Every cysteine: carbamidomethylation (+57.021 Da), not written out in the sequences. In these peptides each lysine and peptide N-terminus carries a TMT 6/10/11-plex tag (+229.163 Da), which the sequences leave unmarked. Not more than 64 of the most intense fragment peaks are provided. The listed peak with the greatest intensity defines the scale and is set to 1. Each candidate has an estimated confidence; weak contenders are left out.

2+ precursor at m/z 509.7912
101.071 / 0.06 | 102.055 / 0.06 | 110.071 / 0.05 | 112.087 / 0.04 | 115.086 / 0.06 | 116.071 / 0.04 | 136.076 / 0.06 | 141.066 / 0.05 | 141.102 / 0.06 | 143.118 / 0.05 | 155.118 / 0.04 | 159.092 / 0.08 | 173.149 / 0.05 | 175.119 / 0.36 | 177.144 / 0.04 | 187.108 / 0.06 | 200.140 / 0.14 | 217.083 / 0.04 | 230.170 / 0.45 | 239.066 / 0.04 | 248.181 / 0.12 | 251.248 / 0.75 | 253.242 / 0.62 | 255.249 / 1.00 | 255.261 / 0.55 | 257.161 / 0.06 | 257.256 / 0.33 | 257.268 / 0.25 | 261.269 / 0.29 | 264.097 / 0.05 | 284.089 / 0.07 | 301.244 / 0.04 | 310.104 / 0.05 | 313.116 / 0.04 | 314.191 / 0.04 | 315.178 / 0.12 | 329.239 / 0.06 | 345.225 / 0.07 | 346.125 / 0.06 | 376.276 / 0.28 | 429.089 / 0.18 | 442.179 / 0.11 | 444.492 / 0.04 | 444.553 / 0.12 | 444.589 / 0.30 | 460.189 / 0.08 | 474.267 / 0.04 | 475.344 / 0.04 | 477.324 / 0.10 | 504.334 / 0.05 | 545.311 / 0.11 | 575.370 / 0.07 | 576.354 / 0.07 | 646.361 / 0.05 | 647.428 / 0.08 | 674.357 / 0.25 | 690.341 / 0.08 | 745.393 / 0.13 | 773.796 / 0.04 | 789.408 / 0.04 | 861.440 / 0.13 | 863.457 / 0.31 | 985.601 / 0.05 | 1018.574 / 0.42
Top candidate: VSEEAVR (0.90)
Chemical formula: C40[13C]4H76N11[15N]O15 | Explained intensity: 23% | Bonds covered: 5 of 6 | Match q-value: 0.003 | Measured neutral mass: 1017.568 Da | Residues whose order the peaks leave open: S2-E3
Peak assignments: 102.055 -> Imm-E | 112.087 -> Imm-R-NH3 | 175.119 -> y1+ | 230.170 -> whole tag | 257.161 -> y2-NH3+ | 301.244 -> a1+ | 329.239 -> b1+ | 345.225 -> y3+ | 474.267 -> y4+ | 545.311 -> b3+ | 646.361 -> a4+ | 674.357 -> b4+ | 690.341 -> y6+ | 745.393 -> b5+ | 1018.574 -> parent+

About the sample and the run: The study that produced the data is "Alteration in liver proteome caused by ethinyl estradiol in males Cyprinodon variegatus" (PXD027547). Sample: Cyprinodon variegatus. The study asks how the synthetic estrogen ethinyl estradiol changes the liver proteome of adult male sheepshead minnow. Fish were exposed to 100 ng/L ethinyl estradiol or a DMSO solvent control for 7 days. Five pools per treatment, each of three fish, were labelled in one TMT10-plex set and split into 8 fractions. Sample details: run type: fraction series; material: liver; sex: male; TMT mix: 5 ethinyl estradiol 100 ng/L pools and 5 solvent control (DMSO) pools; time: 7 days exposure. Enzyme used for proteolysis: trypsin. What were the spectra measured on? LTQ Orbitrap Elite.